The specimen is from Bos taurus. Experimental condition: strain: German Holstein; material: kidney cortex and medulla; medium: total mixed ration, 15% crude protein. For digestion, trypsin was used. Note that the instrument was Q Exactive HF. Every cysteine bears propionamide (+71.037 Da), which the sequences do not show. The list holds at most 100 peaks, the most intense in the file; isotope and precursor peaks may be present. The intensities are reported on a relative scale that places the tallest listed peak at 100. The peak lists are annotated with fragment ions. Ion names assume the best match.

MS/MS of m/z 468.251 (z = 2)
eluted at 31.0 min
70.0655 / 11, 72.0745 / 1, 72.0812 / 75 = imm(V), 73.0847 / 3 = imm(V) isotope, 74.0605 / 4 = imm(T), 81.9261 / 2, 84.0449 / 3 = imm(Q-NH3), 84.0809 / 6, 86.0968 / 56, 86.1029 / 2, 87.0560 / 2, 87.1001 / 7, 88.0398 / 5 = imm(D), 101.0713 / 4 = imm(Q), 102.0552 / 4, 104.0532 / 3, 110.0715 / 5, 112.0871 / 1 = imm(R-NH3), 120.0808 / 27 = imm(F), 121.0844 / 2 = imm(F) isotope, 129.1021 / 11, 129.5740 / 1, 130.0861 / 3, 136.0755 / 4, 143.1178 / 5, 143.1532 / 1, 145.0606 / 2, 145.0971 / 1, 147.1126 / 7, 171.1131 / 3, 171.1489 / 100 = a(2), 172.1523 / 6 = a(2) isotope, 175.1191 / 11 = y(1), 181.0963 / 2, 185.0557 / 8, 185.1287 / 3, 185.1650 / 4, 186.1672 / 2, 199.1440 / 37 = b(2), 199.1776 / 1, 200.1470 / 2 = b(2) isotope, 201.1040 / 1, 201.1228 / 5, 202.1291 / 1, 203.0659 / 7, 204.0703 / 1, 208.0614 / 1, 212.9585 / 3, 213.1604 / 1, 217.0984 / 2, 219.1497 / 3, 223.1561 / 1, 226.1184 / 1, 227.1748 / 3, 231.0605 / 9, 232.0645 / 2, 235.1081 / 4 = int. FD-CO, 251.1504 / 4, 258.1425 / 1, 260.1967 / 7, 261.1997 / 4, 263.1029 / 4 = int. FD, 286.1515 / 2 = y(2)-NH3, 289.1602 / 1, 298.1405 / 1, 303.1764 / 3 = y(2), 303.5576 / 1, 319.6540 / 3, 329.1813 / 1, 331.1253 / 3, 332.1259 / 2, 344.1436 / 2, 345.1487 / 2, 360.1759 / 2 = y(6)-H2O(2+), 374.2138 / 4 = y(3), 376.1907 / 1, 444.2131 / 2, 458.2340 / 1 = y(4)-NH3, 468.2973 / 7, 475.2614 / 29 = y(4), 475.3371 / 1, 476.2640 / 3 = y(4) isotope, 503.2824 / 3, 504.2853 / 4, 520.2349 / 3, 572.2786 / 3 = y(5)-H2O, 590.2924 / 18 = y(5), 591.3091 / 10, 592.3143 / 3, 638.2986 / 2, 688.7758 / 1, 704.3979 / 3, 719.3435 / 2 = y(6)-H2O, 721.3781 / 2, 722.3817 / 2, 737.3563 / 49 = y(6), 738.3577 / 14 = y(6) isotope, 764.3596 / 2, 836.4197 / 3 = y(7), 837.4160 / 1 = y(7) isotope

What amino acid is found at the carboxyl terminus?
R (arginine).

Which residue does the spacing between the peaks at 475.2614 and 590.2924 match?
Subtraction gives 115.0310, which matches the residue mass of aspartate (D) (115.0269).

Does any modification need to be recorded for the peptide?
No, nothing to report.

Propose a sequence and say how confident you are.
VVFDTAQR, very strong, 99%

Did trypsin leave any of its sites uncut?
Count: 0.

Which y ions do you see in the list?
y1, y2, y3, y4, y5, y6 and y7.